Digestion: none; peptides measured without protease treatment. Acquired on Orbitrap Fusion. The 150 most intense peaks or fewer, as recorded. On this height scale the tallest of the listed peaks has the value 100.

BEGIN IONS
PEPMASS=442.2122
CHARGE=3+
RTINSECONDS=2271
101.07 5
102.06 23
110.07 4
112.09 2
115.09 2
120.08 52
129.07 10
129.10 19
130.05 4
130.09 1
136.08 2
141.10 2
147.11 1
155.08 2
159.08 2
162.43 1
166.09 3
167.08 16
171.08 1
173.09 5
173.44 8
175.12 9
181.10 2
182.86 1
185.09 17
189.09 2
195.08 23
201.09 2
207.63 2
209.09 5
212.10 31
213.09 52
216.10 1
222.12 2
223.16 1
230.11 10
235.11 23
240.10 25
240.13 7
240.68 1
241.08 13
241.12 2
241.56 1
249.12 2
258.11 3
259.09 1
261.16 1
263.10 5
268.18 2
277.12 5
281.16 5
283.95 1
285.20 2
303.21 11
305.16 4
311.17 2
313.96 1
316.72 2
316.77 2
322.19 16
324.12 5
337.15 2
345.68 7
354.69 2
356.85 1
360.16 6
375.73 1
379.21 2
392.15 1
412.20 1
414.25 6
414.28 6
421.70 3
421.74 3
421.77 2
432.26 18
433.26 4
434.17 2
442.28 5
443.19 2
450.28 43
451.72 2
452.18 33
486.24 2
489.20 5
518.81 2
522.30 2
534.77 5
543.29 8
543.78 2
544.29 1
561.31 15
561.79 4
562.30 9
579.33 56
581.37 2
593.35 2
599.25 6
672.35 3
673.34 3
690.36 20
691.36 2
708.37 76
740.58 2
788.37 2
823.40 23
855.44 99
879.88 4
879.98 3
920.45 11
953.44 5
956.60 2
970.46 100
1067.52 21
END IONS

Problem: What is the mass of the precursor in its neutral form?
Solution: 1323.615 Da, where the mass equals 3 times (m/z − 1.00728).

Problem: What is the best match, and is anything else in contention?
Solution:
* QEPDFEEKRF, 0.99

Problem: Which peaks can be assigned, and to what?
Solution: [(101.07, "a1"), (102.06, "immonium E"), (112.09, "immonium R-17"), (120.08, "immonium F"), (166.09, "y1"), (185.09, "int. PD-28"), (213.09, "int. PD"), (230.11, "a2"), (235.11, "int. DF-28"), (240.10, "b2-18"), (241.08, "b2-17"), (249.12, "int. FE-28"), (258.11, "b2"), (259.09, "int. EE"), (263.10, "int. DF"), (277.12, "int. FE"), (281.16, "y4-18(2+)"), (285.20, "int. KR"), (305.16, "y2-17"), (322.19, "y2"), (337.15, "b3-18"), (345.68, "y5-18(2+)"), (354.69, "y5(2+)"), (360.16, "int. PDF"), (392.15, "int. DFE"), (414.25, "int. EKR"), (450.28, "y3"), (452.18, "b4-18"), (489.20, "int. EPDF"), (543.29, "int. EEKR"), (544.29, "int. EEKR isotope"), (562.30, "y4-17"), (579.33, "y4"), (599.25, "b5-18"), (690.36, "y5-18"), (691.36, "y5-18 isotope"), (708.37, "y5"), (855.44, "y6"), (953.44, "y7-17"), (970.46, "y7"), (1067.52, "y8")]

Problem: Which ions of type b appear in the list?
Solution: b2.

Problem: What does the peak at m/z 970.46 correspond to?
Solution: m/z 970.46 = y7; the last 7 residues (DFEEKRF), charge 1+.